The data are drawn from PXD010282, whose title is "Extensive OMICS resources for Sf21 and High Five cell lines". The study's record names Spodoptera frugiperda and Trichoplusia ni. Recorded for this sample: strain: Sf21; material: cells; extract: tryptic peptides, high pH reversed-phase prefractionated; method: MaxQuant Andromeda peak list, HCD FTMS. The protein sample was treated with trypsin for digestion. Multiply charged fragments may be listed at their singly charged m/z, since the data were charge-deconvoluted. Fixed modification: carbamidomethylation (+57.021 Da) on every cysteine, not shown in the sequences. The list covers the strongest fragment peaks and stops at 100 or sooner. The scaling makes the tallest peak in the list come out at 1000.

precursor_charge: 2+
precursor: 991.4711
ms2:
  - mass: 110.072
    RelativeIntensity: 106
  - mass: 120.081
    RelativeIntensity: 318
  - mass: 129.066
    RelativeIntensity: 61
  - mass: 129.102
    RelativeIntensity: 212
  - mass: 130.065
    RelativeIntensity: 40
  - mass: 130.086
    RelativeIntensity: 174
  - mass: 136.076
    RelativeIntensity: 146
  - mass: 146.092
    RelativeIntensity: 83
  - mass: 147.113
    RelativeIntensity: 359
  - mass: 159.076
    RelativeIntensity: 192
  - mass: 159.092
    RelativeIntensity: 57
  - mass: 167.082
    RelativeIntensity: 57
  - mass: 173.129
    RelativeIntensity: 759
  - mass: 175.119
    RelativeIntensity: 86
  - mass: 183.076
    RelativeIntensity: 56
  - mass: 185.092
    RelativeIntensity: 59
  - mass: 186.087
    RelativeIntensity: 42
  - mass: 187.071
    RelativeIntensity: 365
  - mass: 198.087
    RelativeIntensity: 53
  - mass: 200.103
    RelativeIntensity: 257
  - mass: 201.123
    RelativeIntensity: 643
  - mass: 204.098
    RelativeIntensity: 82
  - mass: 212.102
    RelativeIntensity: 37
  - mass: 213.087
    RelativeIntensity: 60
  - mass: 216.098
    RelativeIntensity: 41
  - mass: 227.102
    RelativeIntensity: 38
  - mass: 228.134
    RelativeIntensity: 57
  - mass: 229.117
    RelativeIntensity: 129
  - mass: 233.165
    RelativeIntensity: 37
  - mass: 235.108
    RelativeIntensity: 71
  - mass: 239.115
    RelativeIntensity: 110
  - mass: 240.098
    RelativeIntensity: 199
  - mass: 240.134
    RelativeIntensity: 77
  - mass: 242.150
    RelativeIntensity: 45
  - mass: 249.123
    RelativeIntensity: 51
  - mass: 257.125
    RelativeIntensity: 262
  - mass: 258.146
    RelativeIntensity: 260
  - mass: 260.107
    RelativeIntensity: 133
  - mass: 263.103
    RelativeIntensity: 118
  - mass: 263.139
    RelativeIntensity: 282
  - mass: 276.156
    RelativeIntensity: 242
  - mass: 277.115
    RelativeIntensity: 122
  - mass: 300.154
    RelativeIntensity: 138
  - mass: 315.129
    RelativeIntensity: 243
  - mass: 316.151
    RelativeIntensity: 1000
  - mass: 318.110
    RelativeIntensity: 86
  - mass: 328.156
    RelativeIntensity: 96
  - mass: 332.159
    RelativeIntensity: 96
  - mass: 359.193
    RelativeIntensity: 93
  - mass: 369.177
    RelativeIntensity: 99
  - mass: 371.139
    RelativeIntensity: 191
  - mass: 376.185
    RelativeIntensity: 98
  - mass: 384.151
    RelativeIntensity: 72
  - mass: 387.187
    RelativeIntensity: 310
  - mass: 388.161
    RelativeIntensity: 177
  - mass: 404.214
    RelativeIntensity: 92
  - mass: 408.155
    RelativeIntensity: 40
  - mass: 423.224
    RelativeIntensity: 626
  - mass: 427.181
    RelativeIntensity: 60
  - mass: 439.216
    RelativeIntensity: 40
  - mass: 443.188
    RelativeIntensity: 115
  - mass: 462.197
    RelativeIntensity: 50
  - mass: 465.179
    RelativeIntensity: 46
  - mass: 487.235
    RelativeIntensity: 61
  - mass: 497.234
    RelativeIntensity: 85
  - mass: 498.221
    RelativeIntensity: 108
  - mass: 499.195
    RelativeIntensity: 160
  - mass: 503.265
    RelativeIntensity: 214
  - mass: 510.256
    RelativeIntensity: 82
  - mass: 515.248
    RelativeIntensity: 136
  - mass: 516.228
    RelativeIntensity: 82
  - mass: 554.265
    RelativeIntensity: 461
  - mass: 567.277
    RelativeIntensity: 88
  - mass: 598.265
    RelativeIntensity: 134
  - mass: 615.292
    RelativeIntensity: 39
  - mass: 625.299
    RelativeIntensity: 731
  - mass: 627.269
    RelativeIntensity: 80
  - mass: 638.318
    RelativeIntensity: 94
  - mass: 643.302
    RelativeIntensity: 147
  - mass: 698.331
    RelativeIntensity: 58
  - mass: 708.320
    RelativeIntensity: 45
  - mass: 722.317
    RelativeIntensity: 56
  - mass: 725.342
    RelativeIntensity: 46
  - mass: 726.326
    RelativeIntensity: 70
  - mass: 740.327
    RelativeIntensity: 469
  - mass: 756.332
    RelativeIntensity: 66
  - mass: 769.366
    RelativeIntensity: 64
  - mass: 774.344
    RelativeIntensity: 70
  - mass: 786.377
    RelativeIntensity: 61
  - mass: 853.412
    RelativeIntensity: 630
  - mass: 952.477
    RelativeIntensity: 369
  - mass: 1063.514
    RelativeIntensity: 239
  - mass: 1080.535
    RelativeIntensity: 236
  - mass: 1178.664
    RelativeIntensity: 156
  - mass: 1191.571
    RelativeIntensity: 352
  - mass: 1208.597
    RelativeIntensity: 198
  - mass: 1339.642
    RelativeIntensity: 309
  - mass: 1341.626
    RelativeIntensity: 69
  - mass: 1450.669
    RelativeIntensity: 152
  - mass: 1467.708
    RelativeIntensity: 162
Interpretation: SLDAQQMQQVLDAMFEK, 99%
Modifications: none
Formula: C84H136N22O29S2
Theoretical neutral mass: 1980.9285 Da
Explained intensity: 72%
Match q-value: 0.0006
Measured neutral mass: 1980.928 Da
Order not shown by the fragments: S1-L2
Assignments: 120.081 [imm. F]; 129.102 [y1-H2O]; 130.086 [y1-NH3]; 147.113 [y1]; 159.076 [int. DA-CO]; 173.129 [a2]; 187.071 [int. DA]; 200.103 [int. AQ]; 201.123 [b2]; 228.134 [int. QV]; 229.117 [int. LD]; 257.125 [int. QQ]; 258.146 [y2-H2O]; 260.107 [int. QM]; 276.156 [y2]; 300.154 [int. LDA]; 315.129 [int. DAQ]; 316.151 [b3]; 318.110 [int. DAM]; 359.193 [a4]; 369.177 [b4-H2O]; 387.187 [b4]; 423.224 [y3]; 443.188 [int. DAQQ]; 465.179 [int. DAMF]; 487.235 [int. MQQV]; 497.234 [b5-H2O]; 498.221 [b5-NH3]; 515.248 [b5]; 554.265 [y4]; 625.299 [y5]; 643.302 [b6]; 722.317 [y6-H2O]; 725.342 [y12-H2O++]; 740.327 [y6]; 756.332 [b7-H2O]; 774.344 [b7]; 853.412 [y7]; 952.477 [y8]; 1063.514 [y9-NH3]; 1080.535 [y9]; 1191.571 [y10-NH3]; 1208.597 [y10]; 1339.642 [y11]; 1450.669 [y12-NH3]; 1467.708 [y12]